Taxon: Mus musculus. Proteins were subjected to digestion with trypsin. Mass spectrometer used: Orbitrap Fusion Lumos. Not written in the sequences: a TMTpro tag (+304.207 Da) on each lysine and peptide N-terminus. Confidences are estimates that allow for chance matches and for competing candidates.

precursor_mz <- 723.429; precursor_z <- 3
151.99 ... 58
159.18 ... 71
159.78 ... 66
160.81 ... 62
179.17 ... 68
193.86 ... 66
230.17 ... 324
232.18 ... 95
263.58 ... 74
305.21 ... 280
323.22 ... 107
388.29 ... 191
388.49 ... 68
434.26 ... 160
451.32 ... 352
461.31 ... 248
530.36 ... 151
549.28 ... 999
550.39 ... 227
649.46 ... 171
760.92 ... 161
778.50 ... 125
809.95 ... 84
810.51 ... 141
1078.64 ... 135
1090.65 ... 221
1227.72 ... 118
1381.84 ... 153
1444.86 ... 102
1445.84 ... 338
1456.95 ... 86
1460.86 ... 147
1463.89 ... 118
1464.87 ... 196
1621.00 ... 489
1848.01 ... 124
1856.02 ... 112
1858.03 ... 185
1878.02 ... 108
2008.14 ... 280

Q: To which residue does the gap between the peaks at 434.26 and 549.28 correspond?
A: It works out to 115.02, which fits aspartate (D) (residue mass 115.03).

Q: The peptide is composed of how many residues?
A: A total of 11 residues.

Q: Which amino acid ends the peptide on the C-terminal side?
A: Lysine, symbol K.

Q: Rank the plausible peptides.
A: EDPKPSQEVVK
Match confidence: 99%

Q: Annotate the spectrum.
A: 549.28 (b2); 451.32 (y1); 305.21 (cleaved tag); 550.39 (y2); 1090.65 (y7); 649.46 (y3); 434.26 (b1); 810.51 (y9^2); 1078.64 (b4); 778.50 (y4); 809.95 (b9^2)

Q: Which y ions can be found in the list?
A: y1, y2, y3, y4, y7 and y9.

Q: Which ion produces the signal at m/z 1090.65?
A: The signal at m/z 1090.65 is annotated y7: the last 7 residues (PSQEVVK), charge 1+.

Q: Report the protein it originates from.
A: Histone-lysine N-methyltransferase Smyd1 (Smyd1, P97443), residues 293 to 303.